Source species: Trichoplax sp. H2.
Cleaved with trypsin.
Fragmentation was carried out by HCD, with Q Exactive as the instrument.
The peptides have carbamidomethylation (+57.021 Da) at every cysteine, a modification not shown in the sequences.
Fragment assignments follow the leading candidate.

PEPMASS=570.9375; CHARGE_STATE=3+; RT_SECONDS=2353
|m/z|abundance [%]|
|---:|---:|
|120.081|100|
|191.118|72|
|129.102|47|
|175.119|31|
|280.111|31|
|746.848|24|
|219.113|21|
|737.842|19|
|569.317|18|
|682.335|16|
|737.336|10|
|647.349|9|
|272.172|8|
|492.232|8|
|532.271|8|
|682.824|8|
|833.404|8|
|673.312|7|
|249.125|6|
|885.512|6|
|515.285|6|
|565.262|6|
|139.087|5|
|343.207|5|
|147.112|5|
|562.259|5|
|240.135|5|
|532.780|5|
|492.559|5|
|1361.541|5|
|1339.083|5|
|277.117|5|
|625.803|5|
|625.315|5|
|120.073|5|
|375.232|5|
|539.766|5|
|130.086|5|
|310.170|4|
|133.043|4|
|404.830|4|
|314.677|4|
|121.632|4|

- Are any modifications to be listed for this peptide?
  Negative.

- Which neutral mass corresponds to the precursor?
  Multiplying (m/z − 1.00728) by 3 gives a neutral mass of 1709.791 Da.

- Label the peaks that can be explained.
  120.081 [imm(F)]; 175.119 [y1]; 191.118 [a2]; 219.113 [b2]; 249.125 [int(FE-CO)]; 277.117 [int(FE)]; 375.232 [y3]; 532.271 [y9^2]; 565.262 [precursor-NH3^3]; 569.317 [y5]; 625.315 [y11^2]; 673.312 [y12-H2O^2]; 682.335 [y12^2]; 737.842 [y13-H2O^2]; 746.848 [y13^2]

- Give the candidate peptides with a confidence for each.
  {"AFENADHNKDGHLSR": "high, 99%"}

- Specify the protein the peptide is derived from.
  EF-hand domain-containing protein (TRIADDRAFT_54259, B3RRJ3, Trichoplax adhaerens), residues 1020 to 1034.

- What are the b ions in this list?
  b2.

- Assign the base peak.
  Peak at m/z 120.081, assigned imm(F): the immonium ion of phenylalanine.